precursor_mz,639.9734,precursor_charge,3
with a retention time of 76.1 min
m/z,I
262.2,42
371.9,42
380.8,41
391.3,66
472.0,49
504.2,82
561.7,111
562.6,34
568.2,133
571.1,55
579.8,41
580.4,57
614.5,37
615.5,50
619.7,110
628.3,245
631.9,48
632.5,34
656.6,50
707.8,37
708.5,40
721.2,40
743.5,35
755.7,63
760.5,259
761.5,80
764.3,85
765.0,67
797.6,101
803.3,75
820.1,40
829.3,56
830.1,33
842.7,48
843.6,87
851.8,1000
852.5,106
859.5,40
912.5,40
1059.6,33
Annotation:
  262.2 y2 +DK
  391.3 y3 +E
  632.5 y5 +QL
  760.5 y6 +Q
  380.8 y6++
  859.5 y7 +V
  561.7 y9++ +DF
  803.3 y14++
  851.8 y15++ +P
  797.6 b8
  912.5 b9 +D
  1059.6 b10 +F
  579.8 b11++ +V
  707.8 b13++ +QQ
  764.3 b14++ +L
  829.3 b15++ +E
  615.5 y5-NH3
  743.5 y6-NH3
  820.1 b15-H2O++
  504.2 y8++ or y4
  761.5 y6 iso1
Top candidate: DTPPESGIDFVQQLEDK
Reliability: almost certain, 99%
Monoisotopic mass: 1916.9004 Da
Matched intensity: 64%
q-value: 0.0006
Organism: Butyrivibrio fibrisolvens
Measured neutral mass: 1916.898 Da
Stretches of unproven order: D1-T2, P4-I8, D16-K17

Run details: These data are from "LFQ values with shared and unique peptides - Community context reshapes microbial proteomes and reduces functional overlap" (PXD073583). The sample: medium: YCFA medium. The digesting enzyme was trypsin. The peptide ions were fragmented by CID. Low-resolution MS/MS; allow 0.5 m/z on fragment masses.